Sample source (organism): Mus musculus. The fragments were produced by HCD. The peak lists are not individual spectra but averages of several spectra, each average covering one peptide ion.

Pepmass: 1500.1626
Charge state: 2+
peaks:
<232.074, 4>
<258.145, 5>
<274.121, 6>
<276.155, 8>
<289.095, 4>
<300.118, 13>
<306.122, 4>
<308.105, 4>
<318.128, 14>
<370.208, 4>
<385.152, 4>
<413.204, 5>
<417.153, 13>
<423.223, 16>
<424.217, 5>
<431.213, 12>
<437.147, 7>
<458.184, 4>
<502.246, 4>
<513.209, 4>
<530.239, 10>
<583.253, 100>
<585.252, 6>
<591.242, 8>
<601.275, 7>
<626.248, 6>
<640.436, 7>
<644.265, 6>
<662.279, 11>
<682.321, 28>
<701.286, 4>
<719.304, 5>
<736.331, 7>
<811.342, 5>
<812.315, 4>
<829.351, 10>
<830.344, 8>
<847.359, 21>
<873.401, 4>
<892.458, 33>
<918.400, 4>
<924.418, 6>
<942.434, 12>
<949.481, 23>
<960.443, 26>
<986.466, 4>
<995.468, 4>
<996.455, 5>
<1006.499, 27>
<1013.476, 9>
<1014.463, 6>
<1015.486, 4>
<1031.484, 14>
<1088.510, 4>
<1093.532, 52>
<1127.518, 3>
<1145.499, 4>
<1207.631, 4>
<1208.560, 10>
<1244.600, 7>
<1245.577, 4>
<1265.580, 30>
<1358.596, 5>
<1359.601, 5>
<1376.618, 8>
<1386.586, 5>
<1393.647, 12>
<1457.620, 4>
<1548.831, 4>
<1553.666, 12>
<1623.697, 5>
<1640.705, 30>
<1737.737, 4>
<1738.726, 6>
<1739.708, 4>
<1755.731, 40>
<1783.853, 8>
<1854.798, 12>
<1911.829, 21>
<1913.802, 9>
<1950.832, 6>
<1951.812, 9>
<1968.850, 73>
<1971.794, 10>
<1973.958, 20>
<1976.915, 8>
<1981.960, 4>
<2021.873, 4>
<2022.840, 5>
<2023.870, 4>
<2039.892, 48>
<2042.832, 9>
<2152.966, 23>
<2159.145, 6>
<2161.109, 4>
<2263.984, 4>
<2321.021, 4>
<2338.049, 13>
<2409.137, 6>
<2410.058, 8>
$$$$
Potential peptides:
1. STELC(cam)AGQLAGGVDSC(cam)QGDSGGPLVC(cam)FEK	99%
Cleavages seen: 24 of 28; Residues whose order the peaks leave open: S1-E3, P23-L24, E28-K29
What each peak is:
276.155  y2
423.223  y3
583.253  y4
682.321  y5
892.458  y7
949.481  y8
1006.499  y9
1093.532  y10
1208.560  y11
1265.580  y12
1393.647  y13
1553.666  y14
1640.705  y15
1755.731  y16
1854.798  y17
1911.829  y18
1968.850  y19
2039.892  y20
2152.966  y21
2338.049  y23
318.128  b3
431.213  b4
591.242  b5
662.279  b6
719.304  b7
847.359  b8
960.443  b9
1031.484  b10
1088.510  b11
1244.600  b13
1359.601  b14
258.145  y2-H2O
1376.618  y13-NH3
1737.737  y16-H2O
1950.832  y19-H2O
1951.812  y19-NH3
2021.873  y20-H2O
2022.840  y20-NH3
2263.984  y22-NH3
2321.021  y23-NH3
300.118  b3-H2O
413.204  b4-H2O
644.265  b6-H2O
701.286  b7-H2O
829.351  b8-H2O
830.344  b8-NH3
942.434  b9-H2O
1013.476  b10-H2O
1014.463  b10-NH3
1127.518  b12-H2O
232.074  internal C(cam)A
274.121  internal LC(cam)
289.095  internal C(cam)Q
308.105  internal C(cam)F
370.208  internal AGQL
417.153  internal C(cam)AGQ
437.147  internal C(cam)FE
1738.726  y16-H2O isotope
1739.708  y16-H2O 2nd isotope
2023.870  y20-NH3 isotope